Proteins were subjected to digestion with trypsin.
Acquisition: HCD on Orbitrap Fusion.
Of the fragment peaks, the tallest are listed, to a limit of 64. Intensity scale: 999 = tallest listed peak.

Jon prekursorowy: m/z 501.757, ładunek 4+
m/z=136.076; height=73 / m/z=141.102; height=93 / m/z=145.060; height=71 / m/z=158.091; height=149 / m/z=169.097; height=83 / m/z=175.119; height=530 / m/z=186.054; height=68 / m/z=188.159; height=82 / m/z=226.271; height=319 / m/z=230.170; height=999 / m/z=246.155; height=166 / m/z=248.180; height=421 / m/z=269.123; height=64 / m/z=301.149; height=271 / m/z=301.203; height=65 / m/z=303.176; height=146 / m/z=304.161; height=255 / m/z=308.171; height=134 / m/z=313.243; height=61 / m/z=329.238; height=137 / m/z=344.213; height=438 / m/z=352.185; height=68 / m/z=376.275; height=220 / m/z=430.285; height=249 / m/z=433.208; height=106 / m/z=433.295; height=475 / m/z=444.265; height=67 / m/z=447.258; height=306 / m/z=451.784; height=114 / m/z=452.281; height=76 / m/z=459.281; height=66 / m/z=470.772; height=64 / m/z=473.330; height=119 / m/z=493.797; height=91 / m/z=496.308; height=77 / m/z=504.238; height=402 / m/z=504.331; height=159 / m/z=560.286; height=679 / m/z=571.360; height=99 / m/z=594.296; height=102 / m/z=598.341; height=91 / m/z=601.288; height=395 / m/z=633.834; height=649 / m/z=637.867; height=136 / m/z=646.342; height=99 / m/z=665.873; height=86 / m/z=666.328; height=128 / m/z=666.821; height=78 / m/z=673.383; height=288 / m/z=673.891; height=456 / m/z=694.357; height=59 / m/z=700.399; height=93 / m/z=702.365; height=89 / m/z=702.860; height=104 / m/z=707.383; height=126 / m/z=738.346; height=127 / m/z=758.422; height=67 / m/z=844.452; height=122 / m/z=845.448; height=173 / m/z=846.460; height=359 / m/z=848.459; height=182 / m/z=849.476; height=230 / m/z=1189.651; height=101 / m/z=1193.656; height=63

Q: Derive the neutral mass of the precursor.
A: 2002.999 Da, i.e. (m/z − 1.00728) × 4.

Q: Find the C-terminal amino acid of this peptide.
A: Residue: arginine (R).

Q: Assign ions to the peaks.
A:
158.091: y1-NH3
175.119: y1
230.170: cleaved tag
301.149: y5++
301.203: b1
304.161: y2
433.208: y3
504.238: y4
560.286: b4
594.296: internal PARPGD
601.288: y5
633.834: b11++
666.328: y12++
673.383: b5
702.365: b12++
702.860: b12++ isotope
738.346: y6

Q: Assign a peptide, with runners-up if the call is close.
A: [+229.1629]-ASGDLPARPGDHPAEER
Posterior probability: 99%
Could also be: -

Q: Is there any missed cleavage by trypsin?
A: Zero.